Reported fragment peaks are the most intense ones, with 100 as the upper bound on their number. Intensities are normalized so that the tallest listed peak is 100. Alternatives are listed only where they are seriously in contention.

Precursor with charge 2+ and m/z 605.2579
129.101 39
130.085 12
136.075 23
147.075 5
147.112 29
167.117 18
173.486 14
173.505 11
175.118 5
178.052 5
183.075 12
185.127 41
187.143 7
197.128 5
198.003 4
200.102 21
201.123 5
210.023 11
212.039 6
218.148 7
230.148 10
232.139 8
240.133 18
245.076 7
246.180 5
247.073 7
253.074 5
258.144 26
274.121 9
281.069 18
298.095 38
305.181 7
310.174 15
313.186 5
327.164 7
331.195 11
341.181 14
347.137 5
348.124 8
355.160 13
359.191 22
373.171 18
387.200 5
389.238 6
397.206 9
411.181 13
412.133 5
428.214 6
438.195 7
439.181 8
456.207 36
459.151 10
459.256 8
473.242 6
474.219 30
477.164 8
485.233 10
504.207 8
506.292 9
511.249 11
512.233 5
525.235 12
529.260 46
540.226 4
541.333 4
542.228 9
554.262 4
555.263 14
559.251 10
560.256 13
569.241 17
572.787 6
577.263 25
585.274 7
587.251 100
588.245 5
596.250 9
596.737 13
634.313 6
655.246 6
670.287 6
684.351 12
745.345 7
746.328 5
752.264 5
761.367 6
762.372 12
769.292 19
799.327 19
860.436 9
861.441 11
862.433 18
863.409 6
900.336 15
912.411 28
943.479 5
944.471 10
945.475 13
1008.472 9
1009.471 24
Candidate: C(cam)HLEDNMYK, 99%
Modified residues: carbamidomethylation on C1
Monoisotopic mass: 1208.4954 Da
Explained intensity: 24%
Bonds covered: 8 of 8
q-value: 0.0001
Protein match: Integrin beta-2 (Itgb2, P11835)
Protein positions: 287-295
Species: Mus musculus
Neutral mass: 1208.501 Da
Order taken from the database: none
Fragment ions:
  129.101 y(1)-H2O+
  130.085 y(1)-NH3+
  136.075 immonium Y
  147.112 y(1)+
  298.095 b(2)+
  310.174 y(2)+
  411.181 b(3)+
  525.235 y(8)++
  540.226 b(4)+
  555.263 y(4)+
  596.250 p-H2O++
  596.737 p-NH3++
  655.246 b(5)+
  670.287 y(5)+
  752.264 b(6)-NH3+
  769.292 b(6)+
  799.327 y(6)+
  900.336 b(7)+
  912.411 y(7)+
Probable second peptide in the scan: AQM(ox)VQEDLEK, charge 2, m/z 603.79; its peaks: b(2)+ 200.102, b(3)+ 347.137, y(3)+ 389.238, y(6)+ 761.367, y(7)+ 860.436

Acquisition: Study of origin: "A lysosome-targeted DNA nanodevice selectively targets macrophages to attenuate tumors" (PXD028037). The sample was obtained from Mus musculus. The sample was digested using trypsin. Mass spectrometer Orbitrap Fusion Lumos, fragmentation HCD.